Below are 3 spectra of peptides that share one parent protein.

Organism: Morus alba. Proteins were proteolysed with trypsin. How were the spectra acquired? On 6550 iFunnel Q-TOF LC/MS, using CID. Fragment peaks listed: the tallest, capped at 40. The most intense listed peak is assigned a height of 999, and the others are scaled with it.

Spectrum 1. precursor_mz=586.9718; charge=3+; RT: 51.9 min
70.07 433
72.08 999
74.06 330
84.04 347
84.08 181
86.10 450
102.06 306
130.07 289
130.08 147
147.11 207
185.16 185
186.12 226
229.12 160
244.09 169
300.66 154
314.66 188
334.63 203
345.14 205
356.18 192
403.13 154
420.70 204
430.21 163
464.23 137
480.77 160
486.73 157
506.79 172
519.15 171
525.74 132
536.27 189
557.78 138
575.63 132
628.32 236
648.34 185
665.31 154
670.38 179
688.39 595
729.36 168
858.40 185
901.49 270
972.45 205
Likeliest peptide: VRGWETENVEEIAVK (99%)
Marked peaks:
72.08  V immonium
688.39  y6
86.10  L/I immonium
84.04  E-H2O immonium
74.06  y1^2
102.06  E immonium
901.49  y8
628.32  b5
147.11  y1
972.45  b8
420.70  b7-H2O^2
356.18  b6-H2O^2
536.27  b9^2
314.66  b5^2
858.40  b7
84.08  K-NH3 immonium
670.38  y6-H2O
729.36  b6
486.73  b8^2
665.31  b11^2
557.78  y10-NH3^2

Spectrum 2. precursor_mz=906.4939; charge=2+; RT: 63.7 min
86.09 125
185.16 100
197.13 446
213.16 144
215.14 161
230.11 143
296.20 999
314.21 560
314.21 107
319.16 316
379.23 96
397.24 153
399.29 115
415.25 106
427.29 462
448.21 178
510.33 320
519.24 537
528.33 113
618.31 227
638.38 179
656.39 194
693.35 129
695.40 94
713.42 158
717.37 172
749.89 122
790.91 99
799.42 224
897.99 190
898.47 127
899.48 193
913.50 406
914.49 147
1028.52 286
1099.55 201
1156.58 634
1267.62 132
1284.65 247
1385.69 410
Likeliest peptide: ITVITQGADPVVVAEDGK (99%)
Marked peaks:
296.20  b3-H2O
1156.58  y12
314.21  b3
519.24  y5
427.29  b4
197.13  b2-H2O
1385.69  y14
913.50  y9
510.33  b5-H2O
319.16  y3
1028.52  y10
1284.65  y13
618.31  y6
799.42  y16^2
1099.55  y11
656.39  b6
899.48  b9
897.99  prec-NH3^2
638.38  b6-H2O
448.21  y4
717.37  y7
215.14  b2
713.42  b7
213.16  internal-VI
230.11  internal-TQ
1267.62  y13-NH3
693.35  y14^2
86.09  L/I immonium
749.89  y15^2
399.29  a4
528.33  b5
415.25  internal-TVIT
185.16  internal-VI-CO
790.91  y16-NH3^2
695.40  b7-H2O

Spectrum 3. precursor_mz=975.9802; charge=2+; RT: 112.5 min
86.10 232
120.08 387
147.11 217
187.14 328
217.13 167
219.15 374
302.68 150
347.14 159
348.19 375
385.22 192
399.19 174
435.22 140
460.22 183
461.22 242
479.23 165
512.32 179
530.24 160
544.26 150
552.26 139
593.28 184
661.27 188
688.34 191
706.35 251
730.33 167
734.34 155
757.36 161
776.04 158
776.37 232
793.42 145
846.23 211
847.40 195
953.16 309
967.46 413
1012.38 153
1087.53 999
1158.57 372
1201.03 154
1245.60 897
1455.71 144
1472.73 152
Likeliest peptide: VFTMNLSAPFIC(+57.02)EFFK (99%)
Marked peaks:
1087.53  y8
1245.60  y10
967.46  prec-NH3^2
120.08  F immonium
348.19  b3
219.15  a2
1158.57  y9
706.35  b6
461.22  b4-H2O
776.37  b7-NH3
86.10  L/I immonium
147.11  y1
847.40  b8-NH3
688.34  b6-H2O
593.28  b5
730.33  y5
479.23  b4
1472.73  y12
1455.71  y12-NH3

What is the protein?
Adenosine kinase (L484_013051, W9SI26, Morus notabilis).

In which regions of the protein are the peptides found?
VFTMNLSAPFICEFFK (188-203), VRGWETENVEEIAVK (229-243), ITVITQGADPVVVAEDGK (257-274).

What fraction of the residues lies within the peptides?
49 out of 341 residues (14%).